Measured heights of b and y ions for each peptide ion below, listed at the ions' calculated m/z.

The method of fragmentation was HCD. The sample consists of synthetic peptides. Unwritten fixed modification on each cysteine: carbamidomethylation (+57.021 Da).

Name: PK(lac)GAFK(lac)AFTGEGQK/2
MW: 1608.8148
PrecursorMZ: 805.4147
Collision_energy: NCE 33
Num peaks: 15
147.113 45 y1
298.176 73 b2
332.193 34 y3
355.198 34 b3
426.235 32 b4
518.257 39 y5
573.303 14 b5
619.305 40 y6
766.373 41 y7
837.410 45 y8
844.456 20 b7
1037.526 35 y9
1184.595 32 y10
1255.632 17 y11
1312.653 100 y12

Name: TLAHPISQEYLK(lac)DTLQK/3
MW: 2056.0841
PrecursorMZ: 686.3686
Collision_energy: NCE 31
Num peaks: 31
147.113 79 y1
215.139 54 b2
275.171 13 y2
317.190 5 b6(2+)
360.706 3 b7(2+)
388.255 2 y3
402.727 4 y6(2+)
423.235 45 b4
424.735 7 b8(2+)
459.269 4 y7(2+)
489.303 26 y4
520.288 1 b5
540.800 17 y8(2+)
570.788 28 b10(2+)
604.330 100 y5
605.322 15 y9(2+)
627.330 9 b11(2+)
633.372 8 b6
720.404 84 b7
727.388 6 b12(2+)
804.446 76 y6
817.935 19 y13(2+)
848.462 17 b8
917.530 58 y7
977.505 70 b9
978.525 26 y16(2+)
1080.594 23 y8
1140.568 25 b10
1253.652 7 b11
1424.727 2 y11
1453.769 3 b12

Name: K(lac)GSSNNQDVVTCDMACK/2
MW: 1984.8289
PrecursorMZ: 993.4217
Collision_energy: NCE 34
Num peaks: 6
147.113 93 y1
258.145 76 b2
345.177 100 b3
432.209 63 b4
903.380 58 b8
1554.635 51 y13

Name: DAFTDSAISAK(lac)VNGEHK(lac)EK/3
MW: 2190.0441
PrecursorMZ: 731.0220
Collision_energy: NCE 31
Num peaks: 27
147.113 94 y1
187.071 100 b2
276.155 38 y2
307.169 4 y4(2+)
334.140 30 b3
435.187 32 b4
457.222 24 y7(2+)
476.271 14 y3
550.214 21 b5
590.280 14 b11(2+)
606.815 19 y9(2+)
613.330 30 y4
685.849 80 y11(2+)
708.284 5 b7
742.391 22 y12(2+)
777.910 18 y13(2+)
799.394 67 y6
821.426 81 y14(2+)
878.939 37 y15(2+)
913.437 60 y7
929.463 52 y16(2+)
958.455 13 b17(2+)
1012.506 30 y8
1212.622 28 y9
1283.659 24 y10
1370.691 60 y11
1483.775 9 y12

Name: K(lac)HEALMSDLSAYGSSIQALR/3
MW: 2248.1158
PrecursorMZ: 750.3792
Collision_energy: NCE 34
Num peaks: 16
175.119 100 y1
288.203 45 y2
338.182 9 b2
467.225 5 b3
487.299 4 y4
538.262 8 b4
600.383 4 y5
651.346 7 b5
734.376 5 y14(2+)
774.447 12 y7
782.387 7 b6
831.468 28 y8
984.445 27 b8
994.532 23 y9
1065.569 15 y10
1152.601 7 y11

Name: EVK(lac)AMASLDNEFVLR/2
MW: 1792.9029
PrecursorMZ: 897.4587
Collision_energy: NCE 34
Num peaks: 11
175.119 100 y1
229.118 30 b2
288.203 11 y2
429.234 10 b3
777.425 6 y6
892.452 16 y7
1005.536 7 y8
1092.568 12 y9
1163.605 18 y10
1294.646 19 y11
1365.683 9 y12

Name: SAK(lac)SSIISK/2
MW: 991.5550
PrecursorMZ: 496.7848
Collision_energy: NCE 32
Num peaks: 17
147.113 48 y1
159.076 65 b2
234.145 57 y2
267.132 4 b5(2+)
347.229 27 y3
359.193 54 b3
417.750 59 y7(2+)
446.225 8 b4
453.269 19 y8(2+)
460.313 5 y4
533.257 5 b5
547.345 15 y5
634.377 100 y6
646.341 5 b6
759.425 2 b7
834.493 57 y7
905.530 4 y8

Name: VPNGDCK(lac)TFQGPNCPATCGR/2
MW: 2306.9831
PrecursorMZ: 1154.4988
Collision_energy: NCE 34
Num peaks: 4
175.119 52 y1
483.220 53 b5
935.382 100 y8
1276.563 46 b11

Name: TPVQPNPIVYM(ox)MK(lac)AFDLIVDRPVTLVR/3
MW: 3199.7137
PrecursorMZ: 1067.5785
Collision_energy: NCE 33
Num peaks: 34
175.119 41 y1
199.108 47 b2
274.187 3 y2
298.176 76 b3
387.271 3 y3
420.774 27 y7(2+)
426.235 100 b4
488.319 4 y4
523.287 2 b5
527.822 2 y9(2+)
584.364 2 y10(2+)
637.330 14 b6
640.906 51 y11(2+)
684.440 26 y6
698.420 2 y12(2+)
771.954 6 y13(2+)
807.472 13 y14(2+)
840.541 66 y7
847.467 3 b8
907.530 12 y15(2+)
946.536 5 b9
955.568 3 y8
973.051 21 y16(2+)
1046.568 13 y17(2+)
1054.637 2 y9
1128.100 24 y18(2+)
1177.634 23 y19(2+)
1234.176 4 y20(2+)
1280.805 36 y11
1282.703 27 y21(2+)
1339.724 9 y22(2+)
1388.250 73 y23(2+)
1452.280 5 y24(2+)
1501.814 3 y25(2+)

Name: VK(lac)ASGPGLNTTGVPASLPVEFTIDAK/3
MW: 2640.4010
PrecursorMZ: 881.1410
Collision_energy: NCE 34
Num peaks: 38
147.113 6 y1
218.150 10 y2
258.145 2 b5(2+)
300.192 33 b2
306.671 1 b6(2+)
333.177 6 y3
335.182 2 b7(2+)
371.229 14 b3
391.724 9 b8(2+)
412.213 8 y7(2+)
446.261 5 y4
448.745 4 b9(2+)
458.261 5 b4
499.269 17 b10(2+)
510.274 9 y9(2+)
515.282 8 b5
547.309 9 y5
612.335 2 b6
669.357 27 b7
676.364 4 b14(2+)
694.377 23 y6
782.441 23 b8
823.420 17 y7
896.484 10 b9
922.488 6 y8
997.531 4 b10
1019.541 100 y9
1048.057 1 b21(2+)
1098.579 1 b11
1098.581 1 b22(2+)
1132.625 10 y10
1155.600 11 b12
1171.616 8 y24(2+)
1219.657 22 y11
1254.669 8 b13
1290.694 9 y12
1387.747 91 y13
1543.837 2 y15

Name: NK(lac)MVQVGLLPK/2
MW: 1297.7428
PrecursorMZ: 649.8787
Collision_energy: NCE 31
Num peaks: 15
147.113 100 y1
244.166 64 y2
315.166 99 b2
357.250 17 y3
415.215 18 b7(2+)
446.207 32 b3
470.334 1 y4
527.355 7 y5
545.275 19 b4
592.857 4 y10(2+)
626.424 11 y6
673.334 9 b5
754.482 13 y7
853.551 32 y8
984.591 29 y9